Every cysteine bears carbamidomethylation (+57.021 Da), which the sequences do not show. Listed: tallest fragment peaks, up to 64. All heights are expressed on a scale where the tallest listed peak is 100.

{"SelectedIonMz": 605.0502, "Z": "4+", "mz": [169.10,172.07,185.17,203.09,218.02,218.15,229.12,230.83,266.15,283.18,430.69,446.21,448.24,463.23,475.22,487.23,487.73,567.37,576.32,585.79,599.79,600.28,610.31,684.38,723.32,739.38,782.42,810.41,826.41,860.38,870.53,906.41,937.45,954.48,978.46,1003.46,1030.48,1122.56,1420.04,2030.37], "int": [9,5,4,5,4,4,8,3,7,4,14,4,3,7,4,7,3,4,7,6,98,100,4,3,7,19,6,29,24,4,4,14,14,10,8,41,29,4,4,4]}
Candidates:
1. (carb)-RADEAHHIGPAPPAQSYLNMAK [favoured]
Ion assignments: 599.79: b11 2+ | 1030.48: b9 | 826.41: y7 | 739.38: y6 | 937.45: y8-NH3 | 430.69: b7 2+ | 954.48: y8 | 169.10: PA internal | 576.32: y5 | 266.15: PAP internal | 463.23: y4 | 487.23: b8 2+ | 723.32: b6 | 203.09: MA internal | 610.31: y11 2+ | 1122.56: y10 | 860.38: b7 | 218.15: y2

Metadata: Sample source (organism): Nitrososphaera viennensis EN76. Conditions of this sample: strain: EN76; material: cells; treatment: copper limitation (TETA chelator); time: 13 days; extract: TRIzol protein extract. The proteins underwent trypsin digestion. Recorded on Q Exactive Plus. Charge deconvolution was applied to those fragments whose charge was readable.